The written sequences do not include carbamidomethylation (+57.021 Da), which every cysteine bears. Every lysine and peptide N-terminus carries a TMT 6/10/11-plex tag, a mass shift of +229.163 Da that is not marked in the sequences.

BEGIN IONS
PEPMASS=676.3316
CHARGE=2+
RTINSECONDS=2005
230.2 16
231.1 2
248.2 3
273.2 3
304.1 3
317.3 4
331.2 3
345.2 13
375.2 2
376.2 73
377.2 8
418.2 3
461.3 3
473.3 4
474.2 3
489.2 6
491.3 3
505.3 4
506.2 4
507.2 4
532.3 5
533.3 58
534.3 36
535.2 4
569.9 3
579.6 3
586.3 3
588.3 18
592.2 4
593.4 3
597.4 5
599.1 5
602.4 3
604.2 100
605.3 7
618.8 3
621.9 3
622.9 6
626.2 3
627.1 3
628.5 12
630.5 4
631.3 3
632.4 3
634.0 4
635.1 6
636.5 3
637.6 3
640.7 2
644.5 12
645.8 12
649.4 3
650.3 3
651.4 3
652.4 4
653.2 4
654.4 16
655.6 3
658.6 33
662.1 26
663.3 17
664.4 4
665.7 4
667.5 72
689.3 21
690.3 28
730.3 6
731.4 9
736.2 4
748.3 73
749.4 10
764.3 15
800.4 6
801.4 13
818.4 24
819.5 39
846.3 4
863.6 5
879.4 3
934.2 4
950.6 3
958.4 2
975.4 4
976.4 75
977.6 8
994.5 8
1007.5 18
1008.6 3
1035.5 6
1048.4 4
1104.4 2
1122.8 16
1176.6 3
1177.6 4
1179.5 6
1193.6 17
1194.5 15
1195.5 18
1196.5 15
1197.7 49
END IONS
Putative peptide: N(+0.98)GSDCPDK
Conf.: high, 99%
Error: -0.4 ppm
Explained intensity: 43%
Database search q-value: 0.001
Interpreted peaks:
376.2 y1
491.3 y2
588.3 y3
748.3 y4
1007.5 y7
345.2 b1
489.2 b3
604.2 b4
764.3 b5
976.4 b7
473.3 y2-H2O
730.3 y4-H2O
731.4 y4-NH3
586.3 b4-H2O
958.4 b7-H2O
317.3 a1
461.3 a3
667.5 precursor-H2O²⁺
377.2 y1+i
605.3 b4+i
749.4 y4+i
977.6 b7+i
1008.6 y7+i

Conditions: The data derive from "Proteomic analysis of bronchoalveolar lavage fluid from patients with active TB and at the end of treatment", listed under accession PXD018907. Source species: Homo sapiens. Sample conditions: material: bronchoalveolar lavage fluid supernatant; mixed groups: active TB pretreatment and end of treatment in one TMT set; extract: albumin and IgG depleted, C18 StageTip fractionated peptides; fraction: fraction 1. Protease used: trypsin. The instrument in this experiment was Orbitrap Fusion Lumos; ions were fragmented by CID. Fragment tolerance: 0.5 m/z.